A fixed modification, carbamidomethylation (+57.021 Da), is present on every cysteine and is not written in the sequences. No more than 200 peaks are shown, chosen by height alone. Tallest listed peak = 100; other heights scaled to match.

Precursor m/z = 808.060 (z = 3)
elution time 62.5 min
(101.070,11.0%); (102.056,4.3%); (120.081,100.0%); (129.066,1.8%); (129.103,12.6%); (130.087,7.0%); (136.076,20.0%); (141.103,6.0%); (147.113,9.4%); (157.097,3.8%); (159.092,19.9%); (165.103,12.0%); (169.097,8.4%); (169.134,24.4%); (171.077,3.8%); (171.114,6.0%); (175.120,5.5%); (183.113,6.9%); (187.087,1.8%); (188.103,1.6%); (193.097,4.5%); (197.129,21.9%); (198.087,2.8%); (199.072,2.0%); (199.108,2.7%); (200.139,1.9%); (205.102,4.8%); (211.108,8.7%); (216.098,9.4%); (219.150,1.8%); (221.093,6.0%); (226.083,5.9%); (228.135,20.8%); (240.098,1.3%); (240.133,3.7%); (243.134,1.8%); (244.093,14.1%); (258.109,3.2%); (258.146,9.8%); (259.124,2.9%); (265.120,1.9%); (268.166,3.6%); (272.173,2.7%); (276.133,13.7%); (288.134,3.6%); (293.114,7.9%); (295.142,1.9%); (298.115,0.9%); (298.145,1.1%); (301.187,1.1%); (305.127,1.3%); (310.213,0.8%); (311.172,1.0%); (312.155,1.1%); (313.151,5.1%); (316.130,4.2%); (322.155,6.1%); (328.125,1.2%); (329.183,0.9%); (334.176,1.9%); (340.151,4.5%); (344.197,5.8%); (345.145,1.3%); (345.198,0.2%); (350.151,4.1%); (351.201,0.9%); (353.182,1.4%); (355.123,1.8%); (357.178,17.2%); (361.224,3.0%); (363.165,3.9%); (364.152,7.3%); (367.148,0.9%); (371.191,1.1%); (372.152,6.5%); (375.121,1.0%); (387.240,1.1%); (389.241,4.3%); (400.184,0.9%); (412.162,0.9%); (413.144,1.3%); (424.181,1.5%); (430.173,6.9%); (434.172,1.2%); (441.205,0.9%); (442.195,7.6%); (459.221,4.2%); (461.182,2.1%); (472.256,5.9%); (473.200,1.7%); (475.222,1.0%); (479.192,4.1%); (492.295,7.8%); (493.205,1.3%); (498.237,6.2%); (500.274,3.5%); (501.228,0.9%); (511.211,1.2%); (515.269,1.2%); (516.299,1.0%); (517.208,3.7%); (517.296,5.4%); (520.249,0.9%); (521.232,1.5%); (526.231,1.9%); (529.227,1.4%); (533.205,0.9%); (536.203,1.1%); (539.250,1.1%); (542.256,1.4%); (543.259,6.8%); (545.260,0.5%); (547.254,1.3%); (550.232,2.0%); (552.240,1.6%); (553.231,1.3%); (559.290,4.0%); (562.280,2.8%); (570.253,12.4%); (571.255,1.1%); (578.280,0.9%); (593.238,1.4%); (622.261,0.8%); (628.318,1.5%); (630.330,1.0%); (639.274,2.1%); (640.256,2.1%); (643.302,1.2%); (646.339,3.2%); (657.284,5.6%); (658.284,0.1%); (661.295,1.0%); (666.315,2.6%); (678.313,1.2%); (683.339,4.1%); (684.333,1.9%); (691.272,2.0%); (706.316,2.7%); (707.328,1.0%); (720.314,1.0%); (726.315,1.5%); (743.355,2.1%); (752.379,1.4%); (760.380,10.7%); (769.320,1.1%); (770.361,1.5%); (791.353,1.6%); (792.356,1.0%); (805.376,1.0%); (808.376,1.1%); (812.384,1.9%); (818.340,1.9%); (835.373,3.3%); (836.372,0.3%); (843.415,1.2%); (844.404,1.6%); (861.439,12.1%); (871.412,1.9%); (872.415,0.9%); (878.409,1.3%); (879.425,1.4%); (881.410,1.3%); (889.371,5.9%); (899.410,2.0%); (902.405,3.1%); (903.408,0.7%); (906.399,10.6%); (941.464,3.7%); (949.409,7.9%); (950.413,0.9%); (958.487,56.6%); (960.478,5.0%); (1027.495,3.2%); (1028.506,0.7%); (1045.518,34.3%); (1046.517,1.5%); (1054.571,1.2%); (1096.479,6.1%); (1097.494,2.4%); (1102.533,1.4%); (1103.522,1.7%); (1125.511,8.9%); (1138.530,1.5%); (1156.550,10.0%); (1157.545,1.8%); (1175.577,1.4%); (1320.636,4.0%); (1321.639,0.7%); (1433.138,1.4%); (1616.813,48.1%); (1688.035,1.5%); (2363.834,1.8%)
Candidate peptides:
#1 LNEWYEAPVFQSPTNEQIEK (near certain)
Explained intensity: 72%; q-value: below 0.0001; Measured neutral mass: 2421.158 Da; Residues whose order the peaks leave open: P8-V9, F10-Q11, I18-E19
Fragment assignments: 101.070 Imm-Q, 102.056 Imm-E, 120.081 Imm-F, 129.103 y1-18, 130.087 y1-17, 136.076 Imm-Y, 141.103 internal AP-28, 147.113 y1, 159.092 Imm-W, 169.097 internal AP, 169.134 internal PV-28, 171.114 internal PT-28, 188.103 internal QS-28, 197.129 internal PV, 198.087 internal QS-18, 199.108 internal PT, 200.139 a2, 211.108 b2-17, 216.098 internal QS, 226.083 internal NE-18, 228.135 b2, 240.098 internal EQ-18, 243.134 internal IE, 244.093 internal NE, 258.109 internal EQ, 258.146 y2-18, 265.120 internal YE-28, 268.166 internal APV, 276.133 internal FQ, 288.134 internal EW-28, 293.114 internal YE, 295.142 internal QSP-18, 313.151 internal QSP, 316.130 internal EW, 322.155 internal WY-28, 329.183 a3, 340.151 b3-17, 344.197 internal PVF, 345.198 internal PVF isotope, 350.151 internal WY, 353.182 internal EQI-18, 357.178 b3, 363.165 internal FQS, 364.152 internal YEA, 371.191 internal EQI, 372.152 internal NEQ, 389.241 y3, 400.184 internal SPTN, 412.162 internal NEW-18, 430.173 internal NEW, 442.195 internal PTNE, 461.182 internal EWY-18, 472.256 internal PVFQ, 473.200 internal TNEQ, 479.192 internal EWY, 500.274 y4-17, 517.296 y4, 526.231 b4-17, 543.259 b4, 550.232 internal WYEA, 559.290 internal PVFQS, 570.253 internal PTNEQ, 571.255 internal PTNEQ isotope, 578.280 y10-18^2+, 593.238 internal NEWY, 646.339 y5, 683.339 internal PTNEQI, 706.316 b5, 743.355 y6-17, 760.380 y6, 770.361 y19^3+, 818.340 b6-17, 835.373 b6, 836.372 b6 isotope, 843.415 y7-18, 844.404 y7-17, 861.439 y7, 878.409 a7, 889.371 b7-17, 906.399 b7, 941.464 y8-17, 958.487 y8, 1027.495 y9-18, 1028.506 y9-18 isotope, 1045.518 y9, 1046.517 y9 isotope, 1102.533 b9, 1156.550 y10-17, 1157.545 y10-17 isotope, 1320.636 y11, 1321.639 y11 isotope

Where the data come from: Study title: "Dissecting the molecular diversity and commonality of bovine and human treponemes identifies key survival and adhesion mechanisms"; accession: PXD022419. The sample: material: cell pellet. The digesting enzyme was trypsin. Instrument: Q Exactive.